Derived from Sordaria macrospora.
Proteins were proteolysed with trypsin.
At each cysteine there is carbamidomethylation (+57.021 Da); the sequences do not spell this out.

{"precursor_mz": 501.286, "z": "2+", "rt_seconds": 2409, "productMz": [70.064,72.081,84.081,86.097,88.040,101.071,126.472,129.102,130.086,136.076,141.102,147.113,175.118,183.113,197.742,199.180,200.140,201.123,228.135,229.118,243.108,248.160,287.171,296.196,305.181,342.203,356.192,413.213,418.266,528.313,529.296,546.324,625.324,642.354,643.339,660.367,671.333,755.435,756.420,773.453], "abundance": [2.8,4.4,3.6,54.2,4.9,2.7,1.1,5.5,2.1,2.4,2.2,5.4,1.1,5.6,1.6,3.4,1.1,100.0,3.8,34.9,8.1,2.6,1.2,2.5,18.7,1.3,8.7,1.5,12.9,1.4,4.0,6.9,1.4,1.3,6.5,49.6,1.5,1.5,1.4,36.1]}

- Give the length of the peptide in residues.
  The peptide is 9 residues long.

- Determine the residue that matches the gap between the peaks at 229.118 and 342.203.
  The gap equals 113.085 and corresponds to leucine or isoleucine (L/I), which has a residue mass of 113.084.

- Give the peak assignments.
  immonium K-NH3 (84.081) | immonium L/I (86.097) | a1 (88.040) | immonium Q (101.071) | y1-H2O (129.102) | y1-NH3 (130.086) | y1 (147.113) | int. IN-CO (200.140) | a2 (201.123) | int. IN (228.135) | b2 (229.118) | int. NQ (243.108) | y2 (248.160) | y3-H2O (287.171) | y3 (305.181) | b3 (342.203) | int. INQ (356.192) | int. NQIG (413.213) | y4 (418.266) | y5-H2O (528.313) | y5-NH3 (529.296) | y5 (546.324) | y6-H2O (642.354) | y6-NH3 (643.339) | y6 (660.367) | y7-H2O (755.435) | y7-NH3 (756.420) | y7 (773.453)

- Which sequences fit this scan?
  DLINQIGTK
Assignment confidence: 99%
Close rivals: none

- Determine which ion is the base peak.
  The signal at m/z 201.123 corresponds to a2, namely the first 2 residues (DL), charge 1+, minus CO.

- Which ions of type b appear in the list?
  b2 and b3.

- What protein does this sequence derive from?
  K Homology domain-containing protein (SMACR_06322, A0A8S9A2Y0), residues 201 to 209.

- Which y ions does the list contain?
  y1, y2, y3, y4, y5, y6 and y7.